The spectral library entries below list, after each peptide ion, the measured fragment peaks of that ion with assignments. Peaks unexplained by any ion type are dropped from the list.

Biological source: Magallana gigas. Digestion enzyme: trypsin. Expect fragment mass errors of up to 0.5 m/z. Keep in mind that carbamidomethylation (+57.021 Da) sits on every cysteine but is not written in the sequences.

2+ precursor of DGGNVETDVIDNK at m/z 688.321
1033.53 = 7 y9 13C
1032.52 = 9 y9
1001.43 = 7 b10 13C
1000.41 = 13 b10
934.53 = 26 y8 13C
933.48 = 45 y8
805.48 = 9 y7 13C
804.43 = 24 y7
788.47 = 8 b8
703.42 = 9 y6
679.57 = 100 p-H2O^2
673.32 = 8 b7
655.39 = 10 b7-H2O
645.31 = 9 a7
602.56 = 11 y11^2
572.28 = 12 b6
489.31 = 16 y4
443.26 = 19 b5
426.26 = 9 b5-NH3
425.35 = 7 b5-H2O
376.27 = 14 y3
344.27 = 7 b4
261.20 = 8 y2
Conf.: very strong, 99%

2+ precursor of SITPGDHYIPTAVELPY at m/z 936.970
1595.75 = 81 b15 13C
1594.76 = 100 b15
1482.72 = 9 b14 13C
1481.68 = 17 b14
1353.63 = 13 b13 13C
1352.64 = 20 b13
1254.53 = 6 b12 13C
1253.53 = 12 b12
1182.55 = 7 b11
985.46 = 28 b9 13C
984.42 = 64 b9
966.43 = 9 b9-H2O
890.40 = 16 y8 13C
889.40 = 45 y8
846.67 = 15 b16^2
798.12 = 48 b15^2
789.03 = 35 b15-H2O^2
786.35 = 8 y14^2
741.51 = 44 b14^2
732.47 = 21 b14-H2O^2
521.23 = 6 y4
392.26 = 8 y3
279.16 = 21 y2
Conf.: very strong, 99%

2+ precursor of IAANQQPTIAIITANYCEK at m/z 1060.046
1622.83 = 12 y14 13C
1621.86 = 17 y14
1494.76 = 53 y13 13C
1493.75 = 100 y13
1389.78 = 4 b14-NH3
1295.69 = 9 y11
1235.82 = 4 b12 13C
1234.67 = 9 b12
1217.71 = 11 b12-NH3
1183.59 = 22 y10 13C
1182.55 = 49 y10
1122.65 = 6 b11 13C
1121.63 = 9 b11
1112.54 = 8 y9 13C
1111.52 = 26 y9
1105.70 = 4 b11-NH3 13C
1104.66 = 6 b11-NH3
1009.48 = 4 b10 13C
1008.51 = 10 b10
999.40 = 14 y8 13C
998.42 = 36 y8
991.45 = 6 b10-NH3
968.09 = 7 y17^2
938.48 = 5 b9 13C
937.48 = 12 b9
921.54 = 4 b9-NH3 13C
920.48 = 14 b9-NH3
919.57 = 4 b9-H2O
886.34 = 18 y7 13C
885.37 = 40 y7
807.44 = 5 b8-NH3
784.31 = 17 y6
714.38 = 4 y5 13C
713.31 = 18 y5
626.31 = 10 b6
610.35 = 4 b6-NH3 13C
609.29 = 14 b6-NH3
608.29 = 5 b6-H2O
599.28 = 4 y4
436.19 = 4 y3
Conf.: very strong, 99%

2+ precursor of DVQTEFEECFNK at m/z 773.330
1400.56 = 10 b11 13C
1399.52 = 13 b11
1331.58 = 4 y10
1314.60 = 4 y10-NH3
1286.47 = 6 b10 13C
1285.45 = 9 b10
1204.44 = 14 y9 13C
1203.47 = 41 y9
1186.52 = 4 y9-NH3
1139.37 = 7 b9 13C
1138.36 = 12 b9
1103.40 = 11 y8 13C
1102.45 = 15 y8
1084.54 = 4 y8-H2O
979.38 = 6 b8 13C
978.36 = 19 b8
974.37 = 34 y7 13C
973.38 = 100 y7
960.50 = 4 b8-H2O
956.42 = 13 y7-NH3
955.34 = 6 y7-H2O
850.32 = 7 b7 13C
849.40 = 18 b7
832.34 = 6 b7-NH3
831.44 = 5 b7-H2O
827.36 = 10 y6 13C
826.32 = 36 y6
809.44 = 8 y6-NH3
764.47 = 87 p-H2O^2
720.41 = 20 b6
702.33 = 11 b6-H2O
698.36 = 9 y5 13C
697.33 = 32 y5
680.38 = 5 y5-NH3
666.44 = 65 y10^2
574.17 = 6 b5 13C
573.21 = 21 b5
569.31 = 5 y4 13C
568.23 = 30 y4
555.20 = 42 b5-H2O
551.25 = 9 y4-NH3
444.24 = 11 b4
427.28 = 7 b4-NH3
426.23 = 7 b4-H2O
408.27 = 8 y3
343.19 = 10 b3
261.20 = 7 y2
Conf.: very strong, 99%